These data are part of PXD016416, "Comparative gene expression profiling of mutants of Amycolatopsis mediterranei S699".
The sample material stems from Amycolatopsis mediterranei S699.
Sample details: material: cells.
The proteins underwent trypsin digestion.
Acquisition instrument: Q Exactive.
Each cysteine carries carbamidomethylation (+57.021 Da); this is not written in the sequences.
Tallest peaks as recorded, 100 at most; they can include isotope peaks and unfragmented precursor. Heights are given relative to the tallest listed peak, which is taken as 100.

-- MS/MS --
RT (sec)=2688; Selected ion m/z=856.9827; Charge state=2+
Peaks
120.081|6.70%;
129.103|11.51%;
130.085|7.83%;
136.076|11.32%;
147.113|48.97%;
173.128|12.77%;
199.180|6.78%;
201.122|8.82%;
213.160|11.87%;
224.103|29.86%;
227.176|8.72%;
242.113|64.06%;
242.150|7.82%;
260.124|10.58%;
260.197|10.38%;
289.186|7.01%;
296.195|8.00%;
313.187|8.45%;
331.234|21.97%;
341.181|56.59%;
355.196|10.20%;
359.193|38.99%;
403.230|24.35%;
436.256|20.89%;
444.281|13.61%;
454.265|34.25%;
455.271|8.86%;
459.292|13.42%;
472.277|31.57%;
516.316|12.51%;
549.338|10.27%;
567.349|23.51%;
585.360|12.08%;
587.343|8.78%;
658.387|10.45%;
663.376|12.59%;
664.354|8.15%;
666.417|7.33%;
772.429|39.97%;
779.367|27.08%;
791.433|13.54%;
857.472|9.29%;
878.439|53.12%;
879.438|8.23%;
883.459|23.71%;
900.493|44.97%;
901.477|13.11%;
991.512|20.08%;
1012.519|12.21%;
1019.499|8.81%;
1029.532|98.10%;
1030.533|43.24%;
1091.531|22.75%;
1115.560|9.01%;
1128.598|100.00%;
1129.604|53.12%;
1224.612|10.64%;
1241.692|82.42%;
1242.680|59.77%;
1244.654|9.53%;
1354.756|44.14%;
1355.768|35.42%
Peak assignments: 147.113 y1, 260.197 y2, 331.234 y3, 459.292 y4, 658.387 y6, 772.429 y7, 900.493 y8, 1029.532 y9, 1128.598 y10, 1241.692 y11, 1354.756 y12, 260.124 b3, 359.193 b4, 472.277 b5, 585.360 b6, 129.103 y1-H2O, 130.085 y1-NH3, 883.459 y8-NH3, 242.113 b3-H2O, 341.181 b4-H2O, 454.265 b5-H2O, 567.349 b6-H2O, 666.417 b7-H2O, 444.281 a5, 173.128 int. TV-CO, 199.180 int. LL-CO, 201.122 int. TV, 213.160 int. VL, 227.176 int. LL, 313.187 int. QAL, 455.271 b5-H2O 13C, 1030.533 y9 13C, 1129.604 y10 13C, 1355.768 y12 13C
Proposed sequence: GTTVLLVEQNAQQALK (prob. 99%)
Calculated monoisotopic mass: 1711.9468 Da | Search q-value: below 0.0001 | From protein: Branched-chain amino acid ABC transporter ATPase (RAM_31500, A0A9R0UBJ7) | Stretches of unproven order: G1-T3, A11-Q12